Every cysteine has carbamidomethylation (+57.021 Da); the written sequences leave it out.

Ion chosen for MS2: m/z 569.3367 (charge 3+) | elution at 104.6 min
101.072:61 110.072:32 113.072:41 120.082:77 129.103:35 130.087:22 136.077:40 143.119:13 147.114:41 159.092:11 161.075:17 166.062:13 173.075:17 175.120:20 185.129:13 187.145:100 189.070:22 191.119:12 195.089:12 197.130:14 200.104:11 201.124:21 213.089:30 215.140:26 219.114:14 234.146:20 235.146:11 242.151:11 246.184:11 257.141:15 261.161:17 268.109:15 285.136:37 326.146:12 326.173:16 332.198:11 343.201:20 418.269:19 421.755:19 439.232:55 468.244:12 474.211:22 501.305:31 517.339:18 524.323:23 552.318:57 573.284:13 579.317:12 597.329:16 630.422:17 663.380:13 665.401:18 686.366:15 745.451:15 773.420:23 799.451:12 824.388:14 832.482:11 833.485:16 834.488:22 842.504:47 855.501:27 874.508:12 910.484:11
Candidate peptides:
#1 LPNNLIAQPDIVTAVK	high, 99%
Mods: none
Chemical formula: C77H132N20O23
Precursor mass error: +6.4 ppm
Explained intensity: 35%
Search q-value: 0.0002
Protein's organism: Candida albicans
Observed mass: 1704.988 Da
Fragment ions:
imm(Q): 101.07
y(1)-H2O: 129.10
y(1)-NH3: 130.09
y(1): 147.11
y(4)-NH3++: 201.12
y(2): 246.18
int. PNN: 326.15
int. PDI: 326.17
y(4): 418.27
y(8)++: 421.76
b(4): 439.23
y(5): 517.34
a(5): 524.32
b(5): 552.32
int. PDIVTA: 597.33
y(6): 630.42
b(6): 665.40
y(7): 745.45
y(8): 842.50

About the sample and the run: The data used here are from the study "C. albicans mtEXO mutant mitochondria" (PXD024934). Sample origin: Candida albicans. Conditions of this sample: material: isolated mitochondria; extract: FASP trypsin digest. Protein cleavage by trypsin. MS/MS on LTQ Orbitrap Elite, fragmentation by HCD.